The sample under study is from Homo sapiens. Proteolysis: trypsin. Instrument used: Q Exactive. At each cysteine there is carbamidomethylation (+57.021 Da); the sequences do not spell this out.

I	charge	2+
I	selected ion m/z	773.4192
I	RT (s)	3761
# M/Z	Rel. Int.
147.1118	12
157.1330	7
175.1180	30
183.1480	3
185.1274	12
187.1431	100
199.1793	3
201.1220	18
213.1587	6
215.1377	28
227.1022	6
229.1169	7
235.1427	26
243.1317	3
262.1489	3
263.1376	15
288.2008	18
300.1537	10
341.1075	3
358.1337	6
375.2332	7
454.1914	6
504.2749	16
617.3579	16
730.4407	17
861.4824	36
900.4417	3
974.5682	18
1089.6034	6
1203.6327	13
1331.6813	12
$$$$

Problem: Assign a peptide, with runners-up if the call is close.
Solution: TIQNDIMLLQ(deam)LSR (almost certain)

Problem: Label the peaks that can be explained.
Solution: 175.1180 [y1] | 187.1431 [a2] | 201.1220 [int(LS)] | 215.1377 [b2] | 229.1169 [int(DI)] | 243.1317 [int(LQ(deam))] | 262.1489 [y2] | 358.1337 [int(QND)] | 375.2332 [y3] | 504.2749 [y4] | 617.3579 [y5] | 730.4407 [y6] | 861.4824 [y7] | 974.5682 [y8] | 1203.6327 [y10] | 1331.6813 [y11]